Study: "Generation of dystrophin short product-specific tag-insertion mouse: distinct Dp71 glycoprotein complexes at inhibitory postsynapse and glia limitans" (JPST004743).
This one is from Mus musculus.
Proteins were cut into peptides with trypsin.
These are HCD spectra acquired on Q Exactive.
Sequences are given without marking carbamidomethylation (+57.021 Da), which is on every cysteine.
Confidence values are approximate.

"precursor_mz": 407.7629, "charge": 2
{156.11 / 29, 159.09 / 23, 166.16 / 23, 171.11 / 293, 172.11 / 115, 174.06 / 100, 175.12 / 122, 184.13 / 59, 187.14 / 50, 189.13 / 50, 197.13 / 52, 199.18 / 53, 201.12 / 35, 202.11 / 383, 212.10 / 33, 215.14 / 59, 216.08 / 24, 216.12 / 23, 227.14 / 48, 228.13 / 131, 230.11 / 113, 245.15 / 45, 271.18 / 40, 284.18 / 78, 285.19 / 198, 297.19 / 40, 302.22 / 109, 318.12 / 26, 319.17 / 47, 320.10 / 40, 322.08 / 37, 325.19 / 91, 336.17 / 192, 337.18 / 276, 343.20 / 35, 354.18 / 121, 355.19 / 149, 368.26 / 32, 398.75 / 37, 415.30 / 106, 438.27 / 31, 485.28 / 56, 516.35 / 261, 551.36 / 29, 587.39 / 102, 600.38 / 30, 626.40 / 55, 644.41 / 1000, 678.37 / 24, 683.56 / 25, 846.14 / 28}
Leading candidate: GLGATLLR[Methyl]
Probability: 90%
Modifications: methylation on R8 | Error: +4.9 ppm | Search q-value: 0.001 | Residues the ladder does not order: G1-L2
Fragment assignments:
171.11 → b2+
172.11 → y1-NH3+
187.14 → int TL-CO
189.13 → y1+
197.13 → int TL-H2O
212.10 → int GAT-H2O
215.14 → int TL
228.13 → b3+
230.11 → int GAT
302.22 → y2+
343.20 → int LGAT
398.75 → parent-H2O++
415.30 → y3+
516.35 → y4+
587.39 → y5+
626.40 → y6-H2O+
644.41 → y6+